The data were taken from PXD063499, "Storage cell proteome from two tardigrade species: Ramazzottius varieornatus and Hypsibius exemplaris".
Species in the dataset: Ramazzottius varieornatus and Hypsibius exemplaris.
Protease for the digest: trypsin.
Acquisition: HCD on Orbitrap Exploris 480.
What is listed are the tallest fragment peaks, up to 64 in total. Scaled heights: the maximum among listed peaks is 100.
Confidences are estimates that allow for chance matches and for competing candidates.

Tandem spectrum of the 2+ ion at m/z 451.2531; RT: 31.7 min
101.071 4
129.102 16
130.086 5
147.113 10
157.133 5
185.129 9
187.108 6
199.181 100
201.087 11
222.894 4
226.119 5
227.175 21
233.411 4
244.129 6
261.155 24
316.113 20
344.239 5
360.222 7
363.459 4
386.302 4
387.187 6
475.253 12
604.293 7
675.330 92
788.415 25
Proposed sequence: IIAEDVNK (confidence 99%)
Precursor mass error: +0.0 ppm
Intensity explained: 90%
Cleavages seen: 7 of 7
Precursor neutral mass: 900.492 Da
Order not fixed by the main ion series: none
Fragment annotation: y1-H2O = 129.10 | y1-NH3 = 130.09 | y1 = 147.11 | int IA-CO = 157.13 | int IA = 185.13 | a2 = 199.18 | int AE = 201.09 | b2 = 227.18 | y2-NH3 = 244.13 | y2 = 261.16 | int AED = 316.11 | y3 = 360.22 | y4 = 475.25 | y5 = 604.29 | y6 = 675.33 | y7 = 788.42